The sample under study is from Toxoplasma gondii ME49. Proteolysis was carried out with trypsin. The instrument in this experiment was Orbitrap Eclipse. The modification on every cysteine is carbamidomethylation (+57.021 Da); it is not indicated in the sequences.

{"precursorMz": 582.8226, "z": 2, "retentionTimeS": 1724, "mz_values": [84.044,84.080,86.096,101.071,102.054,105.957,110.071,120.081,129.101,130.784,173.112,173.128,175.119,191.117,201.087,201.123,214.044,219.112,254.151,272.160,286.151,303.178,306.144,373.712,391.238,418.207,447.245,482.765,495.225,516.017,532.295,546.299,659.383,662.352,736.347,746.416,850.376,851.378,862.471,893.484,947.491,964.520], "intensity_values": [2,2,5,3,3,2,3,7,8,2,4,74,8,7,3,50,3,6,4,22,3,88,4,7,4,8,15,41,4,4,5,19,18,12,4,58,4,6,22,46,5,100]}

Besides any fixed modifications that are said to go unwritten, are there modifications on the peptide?
No, there is none to report.

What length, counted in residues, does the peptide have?
Its length is 10 residues.

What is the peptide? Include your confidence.
TVAFSIKDQR [99%]

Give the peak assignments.
84.044 [Imm-Q-NH3], 84.080 [Imm-K-NH3], 86.096 [Imm-L/I], 101.071 [Imm-Q], 120.081 [Imm-F], 173.128 [a2], 175.119 [y1], 191.117 [int(AF-CO)], 201.123 [b2], 219.112 [int(AF)], 254.151 [b3-H2O], 272.160 [b3], 286.151 [y2-NH3], 303.178 [y2], 306.144 [int(AFS)], 373.712 [y6 2+], 418.207 [y3], 447.245 [y7 2+], 482.765 [y8 2+], 532.295 [y9 2+], 546.299 [y4], 659.383 [y5], 746.416 [y6], 862.471 [b8], 893.484 [y7], 947.491 [y8-NH3], 964.520 [y8]